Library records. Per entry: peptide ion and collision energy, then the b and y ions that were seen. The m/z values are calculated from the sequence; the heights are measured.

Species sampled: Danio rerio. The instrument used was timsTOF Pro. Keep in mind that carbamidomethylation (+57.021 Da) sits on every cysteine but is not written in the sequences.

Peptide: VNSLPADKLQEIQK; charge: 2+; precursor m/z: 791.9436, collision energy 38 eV
214.119	89	b_2+
275.171	65	y_2+
301.151	38	b_3+
388.255	48	y_3+
414.235	66	b_4+
511.287	54	b_5+
517.298	29	y_4+
582.325	11	b_6+
645.357	25	y_5+
697.352	29	b_7+
758.441	100	y_6+
825.446	30	b_8+
886.536	51	y_7+
938.531	28	b_9+
1001.563	52	y_8+
1072.600	51	y_9+
1169.652	61	y_10+
1195.632	11	b_11+
1282.737	25	y_11+
1308.716	39	b_12+

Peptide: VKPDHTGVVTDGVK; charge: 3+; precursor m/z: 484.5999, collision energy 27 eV
228.171	43	b_2+
289.158	27	b_5++
303.203	60	y_3+
339.682	26	b_6++
368.193	51	b_7++
417.727	59	b_8++
418.230	50	y_4+
438.245	23	y_9++
440.250	24	b_4+
467.261	44	b_9++
506.775	57	y_10++
519.277	53	y_5+
564.288	35	y_11++
577.309	38	b_5+
603.809	94	b_12++
612.815	99	y_12++
618.346	42	y_6+
653.344	18	b_13++
676.862	38	y_13++
678.357	16	b_6+
717.414	36	y_7+
735.378	7	b_7+
774.436	100	y_8+
834.447	8	b_8+
875.483	50	y_9+
1012.542	14	y_10+
1127.569	7	y_11+
1206.611	24	b_12+

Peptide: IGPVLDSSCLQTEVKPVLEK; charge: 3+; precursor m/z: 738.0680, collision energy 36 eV
389.239	48	y_3+
406.766	92	y_7++
480.318	11	b_5+
488.308	30	y_4+
521.811	12	y_9++
585.361	100	y_5+
682.377	60	b_7+
713.456	40	y_6+
765.913	60	y_13++
769.409	11	b_8+
809.429	63	y_14++
812.524	23	y_7+
814.422	26	b_15++
866.943	27	y_15++
923.485	68	y_16++
929.440	12	b_9+
941.567	10	y_8+
973.019	10	y_17++
1042.524	25	b_10+
1042.614	51	y_9+
1050.056	56	y_19++
1170.673	10	y_10+

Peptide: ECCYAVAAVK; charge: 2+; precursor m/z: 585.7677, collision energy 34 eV
246.181	24	y_2+
290.081	20	b_2+
317.218	36	y_3+
388.255	67	y_4+
450.111	15	b_3+
487.324	32	y_5+
558.361	94	y_6+
613.174	11	b_4+
684.212	18	b_5+
721.424	100	y_7+
783.280	16	b_6+
881.455	30	y_8+
925.354	3	b_8+
1041.486	12	y_9+

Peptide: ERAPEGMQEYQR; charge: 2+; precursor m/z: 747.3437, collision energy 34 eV
286.151	36	b_2+
357.188	50	b_3+
466.241	68	y_3+
583.283	36	b_5+
640.305	33	b_6+
723.342	55	y_5+
771.345	29	b_7+
854.383	14	y_6+
899.404	41	b_8+
911.404	100	y_7+
1028.447	85	b_9+
1040.447	39	y_8+
1137.499	52	y_9+
1208.536	39	y_10+
1319.568	30	b_11+

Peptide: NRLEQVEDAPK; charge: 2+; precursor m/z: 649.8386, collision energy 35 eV
244.166	32	y_2+
315.203	56	y_3+
384.235	5	b_3+
430.230	39	y_4+
513.278	12	b_4+
559.272	22	y_5+
641.337	74	b_5+
658.341	27	y_6+
740.405	36	b_6+
786.399	5	y_7+
869.448	44	b_7+
915.442	5	y_8+
984.474	100	b_8+
1028.526	13	y_9+
1055.512	55	b_9+

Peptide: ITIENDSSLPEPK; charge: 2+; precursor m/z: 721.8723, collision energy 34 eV
215.139	20	b_2+
244.166	8	y_2+
373.208	23	y_3+
457.266	16	b_4+
470.261	100	y_4+
571.309	10	b_5+
583.345	35	y_5+
670.377	19	y_6+
686.336	10	b_6+
757.409	34	y_7+
773.368	18	b_7+
860.400	16	b_8+
872.436	30	y_8+
973.484	14	b_9+
986.479	21	y_9+
1115.521	27	y_10+
1228.606	5	y_11+
1329.653	5	y_12+